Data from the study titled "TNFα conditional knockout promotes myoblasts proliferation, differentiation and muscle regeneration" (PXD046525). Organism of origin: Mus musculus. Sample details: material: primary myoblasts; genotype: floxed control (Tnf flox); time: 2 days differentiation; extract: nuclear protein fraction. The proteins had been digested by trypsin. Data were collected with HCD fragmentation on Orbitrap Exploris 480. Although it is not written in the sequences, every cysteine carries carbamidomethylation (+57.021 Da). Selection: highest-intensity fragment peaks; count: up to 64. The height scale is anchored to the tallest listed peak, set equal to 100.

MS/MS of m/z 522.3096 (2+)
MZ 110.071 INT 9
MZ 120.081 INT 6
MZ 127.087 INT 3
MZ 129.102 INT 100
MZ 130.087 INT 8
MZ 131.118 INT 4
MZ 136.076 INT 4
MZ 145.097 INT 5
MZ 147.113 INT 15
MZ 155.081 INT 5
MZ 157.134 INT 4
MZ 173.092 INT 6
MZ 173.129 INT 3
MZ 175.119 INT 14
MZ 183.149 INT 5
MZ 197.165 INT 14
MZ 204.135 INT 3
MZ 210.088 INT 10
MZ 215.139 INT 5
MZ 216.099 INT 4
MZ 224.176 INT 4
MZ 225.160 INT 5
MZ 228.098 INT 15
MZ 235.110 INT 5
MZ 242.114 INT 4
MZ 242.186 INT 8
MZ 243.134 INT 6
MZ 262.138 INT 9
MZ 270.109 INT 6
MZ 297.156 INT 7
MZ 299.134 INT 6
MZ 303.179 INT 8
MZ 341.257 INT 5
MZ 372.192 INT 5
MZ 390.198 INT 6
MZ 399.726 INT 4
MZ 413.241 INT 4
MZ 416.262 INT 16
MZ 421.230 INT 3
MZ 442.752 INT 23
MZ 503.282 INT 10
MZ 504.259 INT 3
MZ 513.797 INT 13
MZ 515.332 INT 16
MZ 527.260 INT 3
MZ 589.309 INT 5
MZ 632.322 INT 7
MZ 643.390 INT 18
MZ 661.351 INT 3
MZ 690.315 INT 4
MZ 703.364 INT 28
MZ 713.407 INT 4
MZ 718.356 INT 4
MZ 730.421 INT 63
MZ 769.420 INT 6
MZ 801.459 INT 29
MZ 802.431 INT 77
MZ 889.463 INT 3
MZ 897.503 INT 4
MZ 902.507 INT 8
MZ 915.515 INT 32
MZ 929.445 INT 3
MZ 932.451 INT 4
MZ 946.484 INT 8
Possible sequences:
#1 KIVAELQDK (very high)
Calculated monoisotopic mass: 1042.6023 Da; Precursor neutral mass: 1042.605 Da; Residues whose order the peaks leave open: none
Fragment assignments:
y1-H2O 129.102
y1-NH3 130.087
y1 147.113
b2-H2O 224.176
b2-NH3 225.160
b2 242.186
y2 262.138
b3 341.257
y3-H2O 372.192
y3 390.198
internal IVAE 413.241
y4 503.282
precursor-NH3++ 513.797
y5 632.322
y6 703.364
y7 802.431
b8 897.503
y8 915.515